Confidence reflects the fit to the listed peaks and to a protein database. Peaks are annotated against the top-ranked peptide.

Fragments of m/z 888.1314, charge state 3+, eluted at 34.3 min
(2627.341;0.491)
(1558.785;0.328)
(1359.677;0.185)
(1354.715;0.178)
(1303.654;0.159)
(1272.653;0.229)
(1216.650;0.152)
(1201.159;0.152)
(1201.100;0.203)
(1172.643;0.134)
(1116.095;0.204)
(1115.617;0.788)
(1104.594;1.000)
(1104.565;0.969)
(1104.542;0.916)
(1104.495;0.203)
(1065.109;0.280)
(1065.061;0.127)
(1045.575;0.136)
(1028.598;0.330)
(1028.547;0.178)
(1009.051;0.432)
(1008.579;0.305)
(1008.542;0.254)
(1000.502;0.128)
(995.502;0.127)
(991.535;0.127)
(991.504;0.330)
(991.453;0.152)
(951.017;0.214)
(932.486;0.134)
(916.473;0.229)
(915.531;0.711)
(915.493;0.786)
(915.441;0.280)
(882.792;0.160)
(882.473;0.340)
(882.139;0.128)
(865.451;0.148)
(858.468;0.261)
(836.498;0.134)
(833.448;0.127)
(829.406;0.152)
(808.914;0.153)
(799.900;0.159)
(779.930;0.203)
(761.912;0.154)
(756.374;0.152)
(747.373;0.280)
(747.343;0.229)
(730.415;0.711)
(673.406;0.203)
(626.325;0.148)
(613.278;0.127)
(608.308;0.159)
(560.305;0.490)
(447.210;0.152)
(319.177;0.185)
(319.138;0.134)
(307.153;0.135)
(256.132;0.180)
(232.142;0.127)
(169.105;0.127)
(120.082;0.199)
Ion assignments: y2 = 232.142, y3 = 319.177, y5 = 560.305, y6 = 673.406, y7 = 730.415, y8 = 858.468, y9 = 915.493, y10 = 1028.598, y11 = 1115.617, y12 = 1216.650, b7 = 747.373, b9 = 991.504, b10 = 1104.565, b12 = 1272.653, b13 = 1359.677, b20^2 = 995.502, b16-H2O^2 = 808.914, b17-H2O^2 = 865.451, precursor-H2O^3 = 882.139, precursor-NH3^3 = 882.473, imm(F) = 120.082
Best candidate: KGGLFEDPFLPASSTSIGQGLIQSGR [0.99]
Mods: none
Chemical formula: C118H188N32O38
Backbone bonds with an ion: 15 of 25
Protein match: Calpain catalytic domain-containing protein (T265_11348, A0A074YYZ2)
Position in protein: 87-112
Measured neutral mass: 2661.372 Da
Order taken from the database: K1-D7, P8-F9, P11-A12, I22-Q23, G25-R26

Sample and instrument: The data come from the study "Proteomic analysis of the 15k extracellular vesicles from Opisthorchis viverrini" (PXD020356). The sample was obtained from Opisthorchis viverrini. Recorded for this sample: material: extracellular vesicles pelleting at 15,000 g (microvesicles); extract: EV cargo (luminal) proteins. The proteins had been digested by trypsin. Instrument = TripleTOF 6600.